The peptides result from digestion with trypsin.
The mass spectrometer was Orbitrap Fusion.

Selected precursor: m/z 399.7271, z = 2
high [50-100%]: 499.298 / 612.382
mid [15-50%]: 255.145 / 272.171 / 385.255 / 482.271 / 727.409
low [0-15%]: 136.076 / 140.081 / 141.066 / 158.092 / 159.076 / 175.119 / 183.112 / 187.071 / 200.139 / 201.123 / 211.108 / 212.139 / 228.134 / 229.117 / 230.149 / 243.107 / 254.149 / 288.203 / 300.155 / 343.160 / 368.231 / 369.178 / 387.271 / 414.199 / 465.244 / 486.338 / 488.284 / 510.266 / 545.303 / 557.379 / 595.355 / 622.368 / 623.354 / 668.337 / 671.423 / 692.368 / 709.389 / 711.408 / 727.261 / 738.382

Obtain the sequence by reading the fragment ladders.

With a charge of 2+, the precursor at m/z 399.7271 amounts to 797.440 Da as a neutral molecule.

y ions: C-terminus first, starting mass water plus a proton (19.018):
y1 175.119: +156.101 = R
y2 272.171: +97.052 = P
y3 385.255: +113.084 = L/I
y4 499.298: +114.043 = N
y5 612.382: +113.084 = L/I
y6 727.409: +115.027 = D
The whole peptide (MH+) lies 71.04 above the last y ion, matching A

From the N-terminus, the b series, with one proton (1.007) as its origin:
b? 187.071: +186.064 = maybe W, or A + D, or E + G; order not shown
b? 300.155: +113.084 = L/I
b? 414.199: +114.044 = N
Difference between MH+ less water and the last b ion: 366.24 = residues not identified by this step

The matched peptide is ADINIPR, calculated mass 797.440 Da. The masses do not tell L from I, so that choice is not read from the ladders.

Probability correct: 0.99
Peak annotations: 499.30 y4; 612.38 y5; 727.41 y6; 272.17 y2; 255.15 y2-17; 385.26 y3; 482.27 y4-17; 175.12 y1; 201.12 internal DI-28; 228.13 internal IN; 159.08 a2; 187.07 b2; 200.14 internal IN-28; 343.16 internal DIN; 595.36 y5-17; 368.23 y3-17; 158.09 y1-17; 300.16 b3; 229.12 internal DI; 414.20 b4